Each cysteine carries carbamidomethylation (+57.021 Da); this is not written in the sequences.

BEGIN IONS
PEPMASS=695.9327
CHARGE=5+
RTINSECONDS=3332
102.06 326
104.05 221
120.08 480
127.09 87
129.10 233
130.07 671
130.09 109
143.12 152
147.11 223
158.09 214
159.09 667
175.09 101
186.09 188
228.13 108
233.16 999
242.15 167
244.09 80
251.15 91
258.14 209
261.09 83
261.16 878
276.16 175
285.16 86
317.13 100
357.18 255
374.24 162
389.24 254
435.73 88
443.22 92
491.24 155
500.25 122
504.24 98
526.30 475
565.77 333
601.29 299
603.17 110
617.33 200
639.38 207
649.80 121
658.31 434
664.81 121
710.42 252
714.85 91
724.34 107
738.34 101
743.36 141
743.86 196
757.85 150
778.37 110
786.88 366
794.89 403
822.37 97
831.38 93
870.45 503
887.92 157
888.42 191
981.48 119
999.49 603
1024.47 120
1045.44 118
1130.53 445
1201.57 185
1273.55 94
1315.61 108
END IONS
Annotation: a2 = 233.16; b2 = 261.16; Imm-W = 159.09; y8 = 999.49; y7 = 870.45; Imm-F = 120.08; y4 = 526.30; y9 = 1130.53; y11^2 = 658.31; b13^2 = 794.89; y14^2 = 786.88; y9^2 = 565.77; Imm-E = 102.06; y10^2 = 601.29; internal LQD = 357.18; y3 = 389.24; y6 = 710.42; y1-H2O = 129.10; y1 = 147.11; Imm-M = 104.05; internal NA-CO = 158.09; y2-H2O = 258.14; y5 = 639.38; b5 = 617.33; y13^2 M+1 = 743.86; b14^2 M+1 = 888.42; internal NA = 186.09; y10 = 1201.57; y2 = 276.16; internal LQ = 242.15; b3 = 374.24; b14^2 = 887.92; y8-H2O^2 = 491.24; y13^2 = 743.36; y8^2 = 500.25; y11-NH3^2 = 649.80; b17^2 = 1024.47; y8-H2O = 981.48; y14-NH3^2 = 778.37; internal PDCDD = 603.17; y1-NH3 = 130.09; y11 = 1315.61; internal LN = 228.13; internal NAM = 317.13; internal FLQD = 504.24; internal LH = 251.15; y12^2 = 714.85; y7^2 = 435.73; internal GLN = 285.16; internal ME = 261.09; internal QD = 244.09
Sequence: IFLQDIKKPDCDDWESGLNAMECALHLEK (confidence 0.99)
Modified residues: only the fixed ones
Monoisotopic mass: 3474.6258 Da
Precursor error: +0.4 ppm
Backbone bonds with an ion: 19 of 28
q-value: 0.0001
Protein: Ferritin heavy chain (FTH1, P02794)

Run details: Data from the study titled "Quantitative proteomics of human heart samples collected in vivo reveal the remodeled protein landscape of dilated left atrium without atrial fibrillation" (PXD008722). Sample source (organism): Homo sapiens. Sample conditions: material: right atrium biopsy; clinical group: mitral valve regurgitation; fraction: 4. Digestion protease: trypsin. Fragmentation by HCD; spectra measured on Q Exactive.